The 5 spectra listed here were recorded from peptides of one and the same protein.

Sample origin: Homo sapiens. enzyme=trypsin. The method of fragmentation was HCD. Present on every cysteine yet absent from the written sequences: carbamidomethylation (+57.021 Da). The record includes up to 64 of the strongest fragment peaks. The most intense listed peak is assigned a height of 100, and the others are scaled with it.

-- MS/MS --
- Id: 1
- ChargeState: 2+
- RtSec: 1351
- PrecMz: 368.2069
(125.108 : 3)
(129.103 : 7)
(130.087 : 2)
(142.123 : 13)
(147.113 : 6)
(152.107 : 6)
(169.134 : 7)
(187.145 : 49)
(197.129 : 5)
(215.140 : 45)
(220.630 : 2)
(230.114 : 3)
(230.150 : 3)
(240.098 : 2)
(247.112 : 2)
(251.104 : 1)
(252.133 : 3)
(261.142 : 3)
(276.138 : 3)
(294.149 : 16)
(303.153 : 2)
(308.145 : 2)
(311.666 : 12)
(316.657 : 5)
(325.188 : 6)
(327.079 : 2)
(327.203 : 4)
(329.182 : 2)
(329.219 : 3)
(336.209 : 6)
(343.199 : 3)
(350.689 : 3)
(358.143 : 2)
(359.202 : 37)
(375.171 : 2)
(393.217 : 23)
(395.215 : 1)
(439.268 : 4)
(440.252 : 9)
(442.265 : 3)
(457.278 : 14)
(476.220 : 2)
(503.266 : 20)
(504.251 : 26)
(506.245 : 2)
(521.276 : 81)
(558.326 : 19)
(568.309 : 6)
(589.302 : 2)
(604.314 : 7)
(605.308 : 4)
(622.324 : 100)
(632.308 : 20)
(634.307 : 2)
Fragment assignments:
| m/z | ion |
|---|---|
| 147.113 | y1 +K |
| 294.149 | y2 +M(ox) |
| 393.217 | y3 +V |
| 521.276 | y4 +Q |
| 261.142 | y4++ |
| 622.324 | y5 +T |
| 311.666 | y5++ |
| 215.140 | b2 +LT |
| 343.199 | b3 +Q |
| 442.265 | b4 +V |
| 589.302 | b5 +M(ox) |
| 129.103 | y1-H2O |
| 130.087 | y1-NH3 |
| 230.150 | y2-CH4SO |
| 276.138 | y2-H2O |
| 329.219 | y3-CH4SO |
| 457.278 | y4-CH4SO |
| 503.266 | y4-H2O |
| 504.251 | y4-NH3 |
| 558.326 | y5-CH4SO |
| 604.314 | y5-H2O |
| 303.153 | y5-NH3++ |
| 197.129 | b2-H2O |
| 325.188 | b3-H2O |
| 187.145 | a2 |
| 336.209 | prec-CH4SO++ |
| 359.202 | prec-H2O++ |
| 230.114 | int(TQ) |
| 247.112 | int(VM(ox)) |
| 329.182 | int(TQV) |
| 375.171 | int(QVM(ox)) |
| 476.220 | int(TQVM(ox)) |
Top candidate: LTQVM(ox)K
P(correct): 99%

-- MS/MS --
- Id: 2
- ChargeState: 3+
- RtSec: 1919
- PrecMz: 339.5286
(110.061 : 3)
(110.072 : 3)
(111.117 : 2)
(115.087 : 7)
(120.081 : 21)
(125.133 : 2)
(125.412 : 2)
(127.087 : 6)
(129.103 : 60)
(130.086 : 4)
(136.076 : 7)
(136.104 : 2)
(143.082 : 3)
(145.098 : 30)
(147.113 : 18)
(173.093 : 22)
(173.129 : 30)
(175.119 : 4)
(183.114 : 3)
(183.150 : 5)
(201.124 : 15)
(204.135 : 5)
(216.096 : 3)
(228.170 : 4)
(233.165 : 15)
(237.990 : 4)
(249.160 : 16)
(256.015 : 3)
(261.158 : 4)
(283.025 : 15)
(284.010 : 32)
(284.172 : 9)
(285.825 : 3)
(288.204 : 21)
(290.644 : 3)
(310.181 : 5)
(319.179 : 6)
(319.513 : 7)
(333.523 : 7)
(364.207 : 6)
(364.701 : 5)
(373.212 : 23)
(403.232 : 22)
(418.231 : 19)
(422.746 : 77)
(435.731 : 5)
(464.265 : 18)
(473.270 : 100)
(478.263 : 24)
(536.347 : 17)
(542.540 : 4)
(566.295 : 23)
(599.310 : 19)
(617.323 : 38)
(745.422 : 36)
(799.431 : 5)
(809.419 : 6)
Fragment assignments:
| m/z | ion |
|---|---|
| 147.113 | y1 +K |
| 284.172 | y2 +H |
| 617.323 | y4 +FW |
| 745.422 | y5 +K |
| 373.212 | y5++ |
| 422.746 | y6++ +V |
| 473.270 | y7++ +T |
| 173.093 | b2 +AT |
| 435.731 | b7++ |
| 129.103 | y1-H2O |
| 130.086 | y1-NH3 |
| 599.310 | y4-H2O |
| 364.701 | y5-NH3++ |
| 464.265 | y7-H2O++ |
| 145.098 | a2 |
| 333.523 | prec-H2O+++ |
| 173.129 | int(TV-CO) |
| 183.114 | int(TV-H2O) |
| 201.124 | int(TV) |
| 228.170 | int(VK) |
| 110.072 | imm(H) |
| 120.081 | imm(F) |
Top candidate: ATVKFWHK
P(correct): 99%

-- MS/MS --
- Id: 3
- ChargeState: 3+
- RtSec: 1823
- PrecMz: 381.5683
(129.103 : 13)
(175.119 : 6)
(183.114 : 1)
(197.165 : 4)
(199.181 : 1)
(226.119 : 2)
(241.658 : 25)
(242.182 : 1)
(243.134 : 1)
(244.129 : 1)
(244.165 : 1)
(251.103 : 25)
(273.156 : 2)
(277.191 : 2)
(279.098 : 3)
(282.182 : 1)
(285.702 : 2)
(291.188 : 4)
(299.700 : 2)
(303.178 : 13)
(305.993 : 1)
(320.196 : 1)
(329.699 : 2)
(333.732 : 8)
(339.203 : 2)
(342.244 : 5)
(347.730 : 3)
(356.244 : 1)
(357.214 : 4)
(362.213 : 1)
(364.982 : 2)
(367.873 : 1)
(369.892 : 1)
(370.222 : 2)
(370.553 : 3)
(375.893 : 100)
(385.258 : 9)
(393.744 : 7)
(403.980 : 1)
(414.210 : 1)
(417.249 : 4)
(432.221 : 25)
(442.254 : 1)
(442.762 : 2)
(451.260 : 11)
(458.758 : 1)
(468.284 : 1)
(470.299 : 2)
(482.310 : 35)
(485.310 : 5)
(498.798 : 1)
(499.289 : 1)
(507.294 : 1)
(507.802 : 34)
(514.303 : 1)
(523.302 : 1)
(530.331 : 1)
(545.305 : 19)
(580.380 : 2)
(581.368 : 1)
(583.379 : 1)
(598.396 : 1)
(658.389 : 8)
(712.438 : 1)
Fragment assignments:
| m/z | ion |
|---|---|
| 175.119 | y1 +R |
| 303.178 | y2 +Q |
| 432.221 | y3 +E |
| 545.305 | y4 +I |
| 273.156 | y4++ |
| 658.389 | y5 +L |
| 329.699 | y5++ |
| 393.744 | y6++ +K |
| 451.260 | y7++ +D |
| 507.802 | y8++ +L |
| 357.214 | b3 +KLD |
| 485.310 | b4 +K |
| 598.396 | b5 +L |
| 299.700 | b5++ |
| 356.244 | b6++ +I |
| 414.210 | y3-H2O |
| 442.254 | y7-H2O++ |
| 498.798 | y8-H2O++ |
| 499.289 | y8-NH3++ |
| 339.203 | b3-H2O |
| 468.284 | b4-NH3 |
| 580.380 | b5-H2O |
| 581.368 | b5-NH3 |
| 291.188 | b5-NH3++ |
| 347.730 | b6-NH3++ |
| 375.893 | prec-NH3+++ |
| 243.134 | int(IE) |
| 244.129 | int(DK) |
| 470.299 | int(LDKL) |
Top candidate: KLDKLIEQR
P(correct): 99%

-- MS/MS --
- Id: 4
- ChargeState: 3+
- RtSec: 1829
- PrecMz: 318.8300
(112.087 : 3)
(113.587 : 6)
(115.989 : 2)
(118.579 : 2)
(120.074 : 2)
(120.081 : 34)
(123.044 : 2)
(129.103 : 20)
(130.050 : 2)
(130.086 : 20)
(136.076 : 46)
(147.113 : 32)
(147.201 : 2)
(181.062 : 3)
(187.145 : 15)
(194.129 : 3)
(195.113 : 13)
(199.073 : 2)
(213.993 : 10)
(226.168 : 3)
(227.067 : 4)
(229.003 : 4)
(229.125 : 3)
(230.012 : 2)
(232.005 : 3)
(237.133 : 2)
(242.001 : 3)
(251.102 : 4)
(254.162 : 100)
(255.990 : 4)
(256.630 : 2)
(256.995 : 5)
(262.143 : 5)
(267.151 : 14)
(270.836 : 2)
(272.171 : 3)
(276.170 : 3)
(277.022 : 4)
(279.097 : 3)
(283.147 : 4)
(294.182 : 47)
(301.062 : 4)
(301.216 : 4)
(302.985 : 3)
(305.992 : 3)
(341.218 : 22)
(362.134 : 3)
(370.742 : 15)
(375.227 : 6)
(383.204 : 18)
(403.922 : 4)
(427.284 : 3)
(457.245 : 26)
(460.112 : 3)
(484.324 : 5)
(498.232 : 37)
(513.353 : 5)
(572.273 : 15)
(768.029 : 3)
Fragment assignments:
| m/z | ion |
|---|---|
| 147.113 | y1 +K |
| 294.182 | y2 +F |
| 457.245 | y3 +Y |
| 229.125 | y3++ |
| 572.273 | y4 +N(deam) |
| 254.162 | b2 +RP |
| 383.204 | b3 +E |
| 498.232 | b4 +N(deam) |
| 129.103 | y1-H2O |
| 130.086 | y1-NH3 |
| 276.170 | y2-H2O |
| 237.133 | b2-NH3 |
| 118.579 | b2-H2O++ |
| 226.168 | a2 |
| 251.102 | int(N(deam)Y-CO) |
| 279.097 | int(N(deam)Y) |
| 112.087 | imm(R-NH3) |
| 120.081 | imm(F) |
| 136.076 | imm(Y) |
Top candidate: RPEN(deam)YFK
P(correct): 90%

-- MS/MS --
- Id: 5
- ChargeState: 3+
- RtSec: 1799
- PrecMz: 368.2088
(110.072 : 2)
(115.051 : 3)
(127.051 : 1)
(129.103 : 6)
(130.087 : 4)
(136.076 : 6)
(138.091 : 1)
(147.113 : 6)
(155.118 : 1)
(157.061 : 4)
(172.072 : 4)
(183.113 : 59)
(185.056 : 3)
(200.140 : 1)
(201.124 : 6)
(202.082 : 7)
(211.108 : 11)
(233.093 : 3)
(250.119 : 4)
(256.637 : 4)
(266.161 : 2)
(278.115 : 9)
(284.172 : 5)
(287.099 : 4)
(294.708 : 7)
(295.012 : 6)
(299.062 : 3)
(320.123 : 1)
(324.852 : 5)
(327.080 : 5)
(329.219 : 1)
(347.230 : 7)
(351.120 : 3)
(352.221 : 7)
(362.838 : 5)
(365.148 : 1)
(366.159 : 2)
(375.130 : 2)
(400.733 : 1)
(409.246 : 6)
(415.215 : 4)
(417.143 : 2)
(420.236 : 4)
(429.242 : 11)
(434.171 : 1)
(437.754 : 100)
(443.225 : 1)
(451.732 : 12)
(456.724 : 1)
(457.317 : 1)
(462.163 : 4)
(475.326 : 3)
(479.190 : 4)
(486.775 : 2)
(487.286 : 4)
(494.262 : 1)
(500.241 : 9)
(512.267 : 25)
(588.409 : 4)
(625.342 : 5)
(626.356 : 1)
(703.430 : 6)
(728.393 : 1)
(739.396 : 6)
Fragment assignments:
| m/z | ion |
|---|---|
| 147.113 | y1 +K |
| 347.230 | y3 +SL |
| 475.326 | y4 +K |
| 588.409 | y5 +L |
| 294.708 | y5++ |
| 703.430 | y6 +D |
| 352.221 | y6++ |
| 409.246 | y7++ +N |
| 437.754 | y8++ +G |
| 487.286 | y9++ +V |
| 129.103 | y1-H2O |
| 130.087 | y1-NH3 |
| 329.219 | y3-H2O |
| 457.317 | y4-H2O |
| 400.733 | y7-NH3++ |
| 429.242 | y8-NH3++ |
| 211.108 | b2-H2O |
| 201.124 | a2 |
| 172.072 | int(GN) |
| 287.099 | int(GND) |
Top candidate: EVGNDLKSLK
P(correct): 99%

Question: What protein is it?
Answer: RAD50-interacting protein 1 (RINT1, Q6NUQ1).

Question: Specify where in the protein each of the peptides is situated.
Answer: EVGNDLKSLK (63-72), KLDKLIEQR (73-81), ATVKFWHK (215-222), LTQVMK (520-525), RPENYFK (722-728).

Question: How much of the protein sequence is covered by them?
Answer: Coverage by residue: 40 of 792 (5%).